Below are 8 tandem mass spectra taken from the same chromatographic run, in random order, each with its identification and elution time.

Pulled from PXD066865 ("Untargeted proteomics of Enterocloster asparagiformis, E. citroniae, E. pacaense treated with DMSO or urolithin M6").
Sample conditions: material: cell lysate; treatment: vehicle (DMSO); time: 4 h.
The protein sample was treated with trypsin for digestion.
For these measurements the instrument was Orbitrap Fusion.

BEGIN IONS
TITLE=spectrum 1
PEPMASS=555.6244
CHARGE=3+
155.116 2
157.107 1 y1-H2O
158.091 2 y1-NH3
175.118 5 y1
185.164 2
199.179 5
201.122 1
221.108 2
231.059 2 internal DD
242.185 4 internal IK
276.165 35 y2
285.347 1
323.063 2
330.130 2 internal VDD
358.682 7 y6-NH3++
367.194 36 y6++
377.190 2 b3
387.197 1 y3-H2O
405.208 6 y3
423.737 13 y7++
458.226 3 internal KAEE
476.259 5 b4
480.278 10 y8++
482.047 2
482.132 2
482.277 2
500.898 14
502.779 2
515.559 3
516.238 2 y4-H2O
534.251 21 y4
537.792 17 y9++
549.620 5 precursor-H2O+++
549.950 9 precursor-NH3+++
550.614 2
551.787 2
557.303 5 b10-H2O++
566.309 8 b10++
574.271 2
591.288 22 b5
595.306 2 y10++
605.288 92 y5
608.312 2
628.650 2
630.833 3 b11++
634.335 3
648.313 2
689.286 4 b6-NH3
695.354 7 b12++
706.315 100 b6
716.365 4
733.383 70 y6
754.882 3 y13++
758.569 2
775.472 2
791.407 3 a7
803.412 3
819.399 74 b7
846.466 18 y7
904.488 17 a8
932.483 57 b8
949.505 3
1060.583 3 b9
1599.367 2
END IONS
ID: RGYVDDIIKAEETR (confident, 99%)
RT (min): 83.6

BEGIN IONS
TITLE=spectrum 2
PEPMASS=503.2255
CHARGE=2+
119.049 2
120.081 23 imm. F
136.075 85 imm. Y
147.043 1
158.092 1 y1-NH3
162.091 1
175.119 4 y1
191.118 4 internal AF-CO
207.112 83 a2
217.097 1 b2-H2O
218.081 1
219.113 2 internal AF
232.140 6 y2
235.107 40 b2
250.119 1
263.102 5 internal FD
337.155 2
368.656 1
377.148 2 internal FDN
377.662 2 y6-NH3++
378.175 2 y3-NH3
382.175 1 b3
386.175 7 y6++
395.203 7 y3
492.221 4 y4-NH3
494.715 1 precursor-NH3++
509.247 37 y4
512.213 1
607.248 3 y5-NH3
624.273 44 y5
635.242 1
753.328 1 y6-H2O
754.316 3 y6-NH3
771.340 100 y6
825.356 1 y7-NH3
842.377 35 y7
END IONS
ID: YAFDNYGR (confident, 99%)
RT (min): 70.4

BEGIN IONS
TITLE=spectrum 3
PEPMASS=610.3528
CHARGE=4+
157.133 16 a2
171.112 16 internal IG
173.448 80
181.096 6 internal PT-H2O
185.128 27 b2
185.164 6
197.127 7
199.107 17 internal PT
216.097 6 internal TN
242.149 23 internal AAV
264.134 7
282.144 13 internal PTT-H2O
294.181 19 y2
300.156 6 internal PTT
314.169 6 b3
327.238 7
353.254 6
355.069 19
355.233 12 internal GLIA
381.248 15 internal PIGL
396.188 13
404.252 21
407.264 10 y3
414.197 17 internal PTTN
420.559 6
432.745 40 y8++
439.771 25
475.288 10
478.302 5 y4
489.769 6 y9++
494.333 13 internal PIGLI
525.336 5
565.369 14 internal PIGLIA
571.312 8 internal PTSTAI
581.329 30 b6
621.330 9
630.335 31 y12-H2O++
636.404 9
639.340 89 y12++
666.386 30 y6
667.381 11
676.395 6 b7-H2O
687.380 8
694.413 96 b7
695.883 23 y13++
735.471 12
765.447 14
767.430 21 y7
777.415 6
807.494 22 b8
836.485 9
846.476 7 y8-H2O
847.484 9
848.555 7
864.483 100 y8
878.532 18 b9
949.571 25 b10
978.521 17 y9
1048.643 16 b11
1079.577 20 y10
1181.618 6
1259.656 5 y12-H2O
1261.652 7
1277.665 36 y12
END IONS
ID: IAEPIGLIAAVIPTTNPTSTAIFK (confident, 99%)
RT (min): 155.4

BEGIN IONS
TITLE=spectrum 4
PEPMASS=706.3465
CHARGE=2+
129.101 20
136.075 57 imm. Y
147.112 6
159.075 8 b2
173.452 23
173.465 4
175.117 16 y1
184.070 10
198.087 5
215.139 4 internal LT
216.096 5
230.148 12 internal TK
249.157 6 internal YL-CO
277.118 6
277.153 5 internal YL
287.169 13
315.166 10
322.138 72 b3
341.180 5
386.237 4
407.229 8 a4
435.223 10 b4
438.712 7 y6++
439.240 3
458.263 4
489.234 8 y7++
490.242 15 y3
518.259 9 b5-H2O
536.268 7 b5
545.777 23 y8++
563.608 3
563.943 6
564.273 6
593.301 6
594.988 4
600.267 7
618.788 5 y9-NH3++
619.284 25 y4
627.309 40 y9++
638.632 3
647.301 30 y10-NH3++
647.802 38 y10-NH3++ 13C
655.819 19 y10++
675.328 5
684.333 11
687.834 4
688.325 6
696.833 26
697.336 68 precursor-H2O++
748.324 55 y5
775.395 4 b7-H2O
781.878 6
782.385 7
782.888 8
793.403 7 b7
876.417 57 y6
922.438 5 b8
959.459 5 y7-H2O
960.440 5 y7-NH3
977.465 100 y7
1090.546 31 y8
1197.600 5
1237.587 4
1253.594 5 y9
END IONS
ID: TGYLTKEEWER (confident, 99%)
RT (min): 66.9

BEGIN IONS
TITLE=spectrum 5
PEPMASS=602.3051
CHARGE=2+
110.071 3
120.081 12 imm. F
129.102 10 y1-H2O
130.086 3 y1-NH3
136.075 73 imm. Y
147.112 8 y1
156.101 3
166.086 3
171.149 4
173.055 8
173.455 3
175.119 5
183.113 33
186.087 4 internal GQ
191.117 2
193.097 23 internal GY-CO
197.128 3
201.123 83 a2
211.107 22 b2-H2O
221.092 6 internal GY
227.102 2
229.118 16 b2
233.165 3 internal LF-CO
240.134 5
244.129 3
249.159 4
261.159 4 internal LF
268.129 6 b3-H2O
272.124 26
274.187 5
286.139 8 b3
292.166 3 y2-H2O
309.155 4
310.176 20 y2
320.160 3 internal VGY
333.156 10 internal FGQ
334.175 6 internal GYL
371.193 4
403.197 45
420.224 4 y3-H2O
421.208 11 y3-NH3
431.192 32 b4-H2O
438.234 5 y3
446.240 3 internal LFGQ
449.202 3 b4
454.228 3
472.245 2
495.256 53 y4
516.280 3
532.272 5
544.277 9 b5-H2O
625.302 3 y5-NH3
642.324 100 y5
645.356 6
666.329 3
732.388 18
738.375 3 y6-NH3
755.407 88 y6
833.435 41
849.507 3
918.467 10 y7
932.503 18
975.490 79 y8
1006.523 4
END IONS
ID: EVGYLFGQYK (confident, 99%)
RT (min): 98.1

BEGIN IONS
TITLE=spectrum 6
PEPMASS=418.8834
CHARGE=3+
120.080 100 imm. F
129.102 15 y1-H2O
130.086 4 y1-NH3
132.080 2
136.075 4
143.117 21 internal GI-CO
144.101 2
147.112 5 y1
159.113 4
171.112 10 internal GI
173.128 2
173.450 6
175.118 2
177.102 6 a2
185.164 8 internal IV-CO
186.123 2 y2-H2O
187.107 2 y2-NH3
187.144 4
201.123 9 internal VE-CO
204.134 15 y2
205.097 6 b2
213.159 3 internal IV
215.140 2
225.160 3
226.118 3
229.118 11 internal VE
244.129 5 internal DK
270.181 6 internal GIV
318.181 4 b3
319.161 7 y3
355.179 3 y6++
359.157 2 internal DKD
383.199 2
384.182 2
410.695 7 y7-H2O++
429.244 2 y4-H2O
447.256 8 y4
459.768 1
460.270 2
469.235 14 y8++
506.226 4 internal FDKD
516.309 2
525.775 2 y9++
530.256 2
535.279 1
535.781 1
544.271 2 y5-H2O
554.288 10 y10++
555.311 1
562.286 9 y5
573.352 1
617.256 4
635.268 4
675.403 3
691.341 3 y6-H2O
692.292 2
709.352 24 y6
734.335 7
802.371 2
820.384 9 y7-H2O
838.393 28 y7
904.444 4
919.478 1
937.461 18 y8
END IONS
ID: FGIVEFDKDGK (confident, 99%)
RT (min): 82.3

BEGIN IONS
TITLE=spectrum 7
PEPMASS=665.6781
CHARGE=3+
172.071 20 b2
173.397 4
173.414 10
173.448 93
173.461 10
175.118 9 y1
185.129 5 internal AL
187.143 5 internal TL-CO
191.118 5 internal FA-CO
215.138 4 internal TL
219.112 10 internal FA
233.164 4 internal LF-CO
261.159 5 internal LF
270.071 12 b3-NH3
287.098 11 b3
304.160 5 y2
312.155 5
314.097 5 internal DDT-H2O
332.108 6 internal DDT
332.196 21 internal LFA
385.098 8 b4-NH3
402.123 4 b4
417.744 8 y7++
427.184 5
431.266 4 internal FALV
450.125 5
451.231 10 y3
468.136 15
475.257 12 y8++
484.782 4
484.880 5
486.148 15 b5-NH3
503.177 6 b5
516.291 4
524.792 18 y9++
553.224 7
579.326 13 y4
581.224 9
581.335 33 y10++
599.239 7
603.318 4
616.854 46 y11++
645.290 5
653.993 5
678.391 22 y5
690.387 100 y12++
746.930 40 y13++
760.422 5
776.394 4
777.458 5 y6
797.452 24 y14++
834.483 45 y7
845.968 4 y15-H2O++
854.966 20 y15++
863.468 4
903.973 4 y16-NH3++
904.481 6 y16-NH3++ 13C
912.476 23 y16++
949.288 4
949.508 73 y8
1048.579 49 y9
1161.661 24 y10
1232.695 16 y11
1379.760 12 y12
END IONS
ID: GNDDTLFALVDGVVKFER (confident, 99%)
RT (min): 147.0

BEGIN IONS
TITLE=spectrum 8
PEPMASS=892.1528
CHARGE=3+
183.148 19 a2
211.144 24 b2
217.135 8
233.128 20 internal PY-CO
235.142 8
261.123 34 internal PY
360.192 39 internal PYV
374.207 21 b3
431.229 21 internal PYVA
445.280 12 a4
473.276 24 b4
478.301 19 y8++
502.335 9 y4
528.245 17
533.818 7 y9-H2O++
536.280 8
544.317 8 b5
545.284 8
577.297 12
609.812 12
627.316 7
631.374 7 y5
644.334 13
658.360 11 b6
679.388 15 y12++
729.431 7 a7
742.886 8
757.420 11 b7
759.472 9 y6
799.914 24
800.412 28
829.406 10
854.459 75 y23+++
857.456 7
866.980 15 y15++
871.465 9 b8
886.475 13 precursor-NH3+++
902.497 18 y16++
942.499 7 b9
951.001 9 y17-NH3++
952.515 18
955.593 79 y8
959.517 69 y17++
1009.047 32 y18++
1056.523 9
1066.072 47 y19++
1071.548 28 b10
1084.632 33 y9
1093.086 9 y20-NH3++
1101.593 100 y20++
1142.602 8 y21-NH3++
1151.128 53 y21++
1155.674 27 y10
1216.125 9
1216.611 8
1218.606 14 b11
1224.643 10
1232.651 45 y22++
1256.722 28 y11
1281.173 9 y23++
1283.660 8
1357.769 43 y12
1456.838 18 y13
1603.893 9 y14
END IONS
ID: IPYVANVNAEFVTTAEPVKELLTR (confident, 99%)
RT (min): 133.0